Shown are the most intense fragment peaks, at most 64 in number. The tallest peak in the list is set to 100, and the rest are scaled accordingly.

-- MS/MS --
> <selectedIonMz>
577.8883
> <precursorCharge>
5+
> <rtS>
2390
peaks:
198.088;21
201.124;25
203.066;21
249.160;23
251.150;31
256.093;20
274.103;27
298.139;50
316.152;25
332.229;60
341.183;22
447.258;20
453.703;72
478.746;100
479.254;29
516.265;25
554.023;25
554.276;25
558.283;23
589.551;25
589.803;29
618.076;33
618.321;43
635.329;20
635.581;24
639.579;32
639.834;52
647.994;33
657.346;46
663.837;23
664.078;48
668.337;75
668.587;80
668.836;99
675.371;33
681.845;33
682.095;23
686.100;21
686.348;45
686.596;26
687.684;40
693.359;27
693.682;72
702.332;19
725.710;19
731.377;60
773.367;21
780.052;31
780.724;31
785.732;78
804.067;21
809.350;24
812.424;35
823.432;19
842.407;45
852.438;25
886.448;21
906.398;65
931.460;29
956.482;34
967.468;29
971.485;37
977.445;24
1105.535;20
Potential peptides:
1. [Carbamyl]-TADSLYLHTMERPHLHQHVEDGKK - 0.90
Modifications: carbamylation on the N-terminus
Error: +0.4 ppm
Intensity explained: 29%
Measured neutral mass: 2884.405 Da
Residues the ladder does not order: T1-D3, T9-Q17, V19-E20, G22-K24
Peak identities: [(198.088, "b2-H2O"), (256.093, "int(ADS-H2O)"), (274.103, "int(ADS)"), (298.139, "int(DSL-H2O)"), (316.152, "int(DSL)"), (332.229, "y3"), (447.258, "y4"), (516.265, "int(HLHQ)"), (558.283, "y5-H2O"), (647.994, "y16+++"), (675.371, "y6"), (693.682, "y17+++"), (731.377, "y18+++"), (785.732, "y19+++"), (812.424, "y7"), (823.432, "y20+++"), (852.438, "y21+++"), (971.485, "y16++")]

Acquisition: Organism of origin: Homo sapiens. Experimental condition: strain: U2OS; treatment: hydroxyurea; time: 2 h; extract: His10-SUMO-2 conjugate purification (denaturing). Digestion enzyme: trypsin. The spectra were recorded with HCD fragmentation.